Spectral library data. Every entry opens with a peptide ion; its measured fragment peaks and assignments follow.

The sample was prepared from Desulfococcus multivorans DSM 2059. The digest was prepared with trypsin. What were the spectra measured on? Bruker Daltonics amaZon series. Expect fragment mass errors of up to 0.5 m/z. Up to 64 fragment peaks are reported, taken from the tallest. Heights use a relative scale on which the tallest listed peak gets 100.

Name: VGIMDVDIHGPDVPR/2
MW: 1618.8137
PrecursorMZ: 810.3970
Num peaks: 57
272.0 13 y2
353.2 10 y3-H2O
371.2 77 y3
583.5 18 y5
610.8 6
623.8 6
640.4 45 y6
694.4 7
701.4 6
730.3 51 b7
734.0 6
738.0 6
749.8 8
756.3 6
758.0 7
761.4 6 y14++
766.2 6
774.7 7
777.5 26 y7
778.6 8 y7 iso1
779.6 6
791.4 6
797.0 8
799.7 14
800.5 13
801.3 14 precursor-H2O++
801.9 18
802.2 12
803.5 58
812.6 10
823.4 15
832.3 7
844.5 7
866.8 9
877.2 11
883.3 8
888.4 6
890.5 100 y8
892.8 8
894.2 6
916.0 9
924.6 13
925.7 7
926.4 7
937.6 15
938.6 15
980.5 47 b9
1007.0 10
1071.4 11
1087.0 6
1104.7 14 y10
1194.1 10
1194.8 13
1202.5 6 y11-NH3
1249.6 53 b12
1348.5 10
1349.8 8
Reliability: 0.99

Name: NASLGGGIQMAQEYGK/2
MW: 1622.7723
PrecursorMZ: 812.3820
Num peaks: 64
185.9 8
204.0 22 y2
237.8 4
255.0 14
323.2 5
367.1 11 y3
368.2 18 b4-H2O
386.1 4
443.2 5 b5
478.2 4
496.3 31 y4
603.4 4
607.3 4 y5-NH3
624.3 40 y5
634.4 4
635.4 8
636.2 5
652.3 10 b8-H2O
653.4 29 b8-NH3
670.3 33 b8
676.3 36 y13++
695.4 48 y6
711.9 4
719.8 43 y14++
720.3 31
755.3 5 y15++
755.9 6
758.4 8
768.4 4
775.8 18
780.5 4 b9-H2O
781.4 8 b9-NH3
787.0 5
794.7 30
798.4 23 b9
803.9 65
804.9 30
806.7 5
826.4 14 y7
899.6 6
911.4 20 b10-H2O
914.4 5
929.4 21 b10
936.4 17 y8-H2O
954.4 100 y8
982.6 4 b11-H2O
983.5 17 b11-NH3
1000.5 28 b11
1068.7 6
1124.6 5 y10
1125.6 4
1128.6 28 b12
1160.4 4
1181.7 7 y11
1182.7 8
1238.7 56 y12
1257.6 7 b13
1258.5 5 b13 iso1
1259.6 4
1324.8 4
1351.7 9 y13
1403.7 22 b14-NH3
1420.7 53 b14
1478.7 6
Reliability: 0.99

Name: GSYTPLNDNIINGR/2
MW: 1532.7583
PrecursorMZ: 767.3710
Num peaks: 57
228.0 4
293.8 3
307.9 11 b3
328.0 7
345.2 3
346.1 15 y3
363.2 13
364.0 18
373.0 4
391.2 28 b4-H2O
409.1 31 b4
459.4 13 y4
460.0 13
562.9 2
563.8 31
579.0 3
601.4 26 b6-H2O
614.4 26
619.2 10 b6
660.2 12
664.8 20
686.7 30
695.2 16
722.0 16
733.6 5 b7
734.2 6
741.2 9
747.2 8
750.3 23
752.6 5
758.4 100 precursor-H2O++
761.3 2
770.4 11
797.6 5
801.4 32 y7
811.2 5
813.3 9
848.4 2 b8
864.4 5
877.6 8
911.4 5
915.4 3 y8
916.8 3
923.6 15
962.2 11 b9
1020.4 16
1057.4 3 b10-H2O
1058.3 8
1075.9 8
1077.6 4
1110.8 2
1125.6 84 y10
1154.4 5
1170.6 4 b11-H2O
1189.8 5
1228.0 15
1285.6 11 b12-NH3
Reliability: 0.99